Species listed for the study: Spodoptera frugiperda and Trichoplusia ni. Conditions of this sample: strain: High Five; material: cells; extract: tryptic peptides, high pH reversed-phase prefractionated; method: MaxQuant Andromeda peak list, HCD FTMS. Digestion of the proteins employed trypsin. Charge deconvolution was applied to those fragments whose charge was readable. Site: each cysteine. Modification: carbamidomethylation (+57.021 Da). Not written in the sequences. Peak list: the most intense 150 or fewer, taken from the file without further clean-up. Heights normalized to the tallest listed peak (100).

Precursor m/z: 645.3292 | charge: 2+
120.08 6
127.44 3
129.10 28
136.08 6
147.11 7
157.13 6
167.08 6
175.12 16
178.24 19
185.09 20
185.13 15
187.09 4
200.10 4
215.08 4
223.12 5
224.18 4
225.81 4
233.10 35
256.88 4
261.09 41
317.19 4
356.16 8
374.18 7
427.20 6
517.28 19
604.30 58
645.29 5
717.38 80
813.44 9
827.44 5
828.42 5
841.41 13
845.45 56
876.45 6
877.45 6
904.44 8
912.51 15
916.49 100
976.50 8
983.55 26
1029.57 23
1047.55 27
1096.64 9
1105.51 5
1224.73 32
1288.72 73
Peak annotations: 175.12 is y1 +R | 317.19 is y3 +AA | 604.30 is y6 +SAE | 717.38 is y7 +L | 845.45 is y8 +Q | 916.49 is y9 +A | 1029.57 is y10 +I | 261.09 is b2 +EM | 374.18 is b3 +I | 827.44 is y8-H2O | 828.42 is y8-NH3 | 356.16 is b3-H2O | 427.20 is b4-H2O | 233.10 is a2 | 157.13 is IA-CO internal | 185.13 is IA internal | 200.10 is AQ internal
Top candidate: EMIAQLSAEAAR (prob. 99%)
Modified residues: none
Formula: C53H92N16O19S
Monoisotopic mass: 1288.6445 Da
Protein: non-specific serine/threonine protein kinase (LOC113498229, A0A7E5W023)
Residues: 3168-3179
Organism: Trichoplusia ni
Measured neutral mass: 1288.644 Da